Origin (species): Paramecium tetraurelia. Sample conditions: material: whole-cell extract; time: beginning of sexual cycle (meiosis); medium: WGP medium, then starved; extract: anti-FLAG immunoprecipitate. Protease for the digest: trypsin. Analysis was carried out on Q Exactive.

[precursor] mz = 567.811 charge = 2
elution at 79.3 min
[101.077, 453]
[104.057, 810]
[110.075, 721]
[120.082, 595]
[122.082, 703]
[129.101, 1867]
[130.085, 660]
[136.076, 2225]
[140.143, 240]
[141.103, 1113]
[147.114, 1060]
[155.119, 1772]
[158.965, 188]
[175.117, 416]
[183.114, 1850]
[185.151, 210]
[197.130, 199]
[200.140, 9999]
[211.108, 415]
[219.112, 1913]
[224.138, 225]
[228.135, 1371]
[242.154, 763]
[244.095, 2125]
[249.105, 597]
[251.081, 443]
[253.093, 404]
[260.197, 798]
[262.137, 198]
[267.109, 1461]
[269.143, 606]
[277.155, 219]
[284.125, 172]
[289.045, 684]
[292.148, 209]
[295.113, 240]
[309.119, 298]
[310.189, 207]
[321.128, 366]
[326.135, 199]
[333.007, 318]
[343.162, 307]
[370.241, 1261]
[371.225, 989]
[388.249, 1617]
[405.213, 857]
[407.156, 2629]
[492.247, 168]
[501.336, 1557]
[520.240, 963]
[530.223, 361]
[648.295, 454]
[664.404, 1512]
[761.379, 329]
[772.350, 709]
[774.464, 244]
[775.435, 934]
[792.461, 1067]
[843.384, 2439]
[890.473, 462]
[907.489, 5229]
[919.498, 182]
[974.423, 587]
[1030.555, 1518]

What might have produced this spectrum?
NIDQYIQLK
Reliability: 0.99

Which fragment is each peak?
y1-H2O	129.101
y1-NH3	130.085
imm. Y	136.076
y1	147.114
a2	200.140
b2-NH3	211.108
b2	228.135
int DQ	244.095
y2	260.197
int YI	277.155
b3-NH3	326.135
b3	343.162
int QYI	405.213
int DQY	407.156
y4	501.336
int IDQY	520.240
y5	664.404
y6-NH3	775.435
y6	792.461
y7	907.489

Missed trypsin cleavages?
No site was missed.

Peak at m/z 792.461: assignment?
The peak at m/z 792.461 belongs to y6, i.e. the last 6 residues (QYIQLK), charge 1+.

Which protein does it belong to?
isoleucine--tRNA ligase (GSPATT00012890001, A0D2Y8), residues 886 to 894 (shared; other genes: 1).

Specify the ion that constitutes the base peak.
You are looking at a2 at m/z 200.140, which corresponds to the first 2 residues (NI), charge 1+, minus CO.